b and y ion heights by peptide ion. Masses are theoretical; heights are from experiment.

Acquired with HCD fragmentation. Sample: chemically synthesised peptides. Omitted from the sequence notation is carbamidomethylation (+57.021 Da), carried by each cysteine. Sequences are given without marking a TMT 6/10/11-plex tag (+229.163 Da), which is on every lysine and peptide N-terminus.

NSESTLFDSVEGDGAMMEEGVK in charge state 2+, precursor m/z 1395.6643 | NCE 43
> 344.213 63.0 b1
> 376.276 100.0 y1
> 431.245 45.0 b2
> 475.344 22.0 y2
> 532.366 61.0 y3
> 560.288 72.0 b3
> 647.320 60.0 b4
> 661.408 33.0 y4
> 748.367 77.0 b5
> 790.451 18.0 y5
> 861.452 40.0 b6
> 921.491 18.0 y6
> 1008.520 15.0 b7
> 1052.532 8.0 y7
> 1123.547 41.0 b8
> 1180.590 14.0 y9
> 1210.579 12.0 b9
> 1352.639 6.0 y11
> 1438.690 3.0 b11

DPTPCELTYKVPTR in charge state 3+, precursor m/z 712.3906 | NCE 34
> 175.119 21.0 y1
> 345.197 100.0 b1
> 373.219 20.0 y3
> 415.276 3.0 y5²⁺
> 442.250 3.0 b2
> 472.288 8.0 y4
> 496.808 5.0 y6²⁺
> 543.298 32.0 b3
> 547.332 7.0 y7²⁺
> 603.874 17.0 y8²⁺
> 668.395 9.0 y9²⁺
> 748.411 2.0 y10²⁺
> 796.937 34.0 y11²⁺
> 800.381 4.0 b5
> 829.546 5.0 y5
> 832.442 10.0 b10²⁺
> 847.461 4.0 y12²⁺
> 881.976 8.0 b11²⁺
> 895.987 43.0 y13²⁺
> 929.424 11.0 b6
> 981.026 4.0 b13²⁺
> 992.609 5.0 y6
> 1042.508 2.0 b7
> 1093.657 6.0 y7
> 1143.555 1.0 b8
> 1206.741 2.0 y8
> 1592.867 1.0 y11

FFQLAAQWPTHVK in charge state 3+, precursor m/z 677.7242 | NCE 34
> 306.705 55.0 y3²⁺
> 357.229 10.0 y4²⁺
> 376.276 69.0 y1
> 377.239 9.0 b1
> 405.755 87.0 y5²⁺
> 475.344 49.0 y2
> 498.795 33.0 y6²⁺
> 524.307 6.0 b2
> 562.824 3.0 y7²⁺
> 598.343 5.0 y8²⁺
> 612.403 29.0 y3
> 633.861 3.0 y9²⁺
> 652.366 29.0 b3
> 713.451 25.0 y4
> 765.450 29.0 b4
> 778.914 6.0 b11²⁺
> 810.503 100.0 y5
> 827.967 3.0 y12²⁺
> 836.487 29.0 b5
> 907.524 27.0 b6
> 996.583 9.0 y6
> 1035.583 49.0 b7
> 1124.641 2.0 y7
> 1221.662 10.0 b8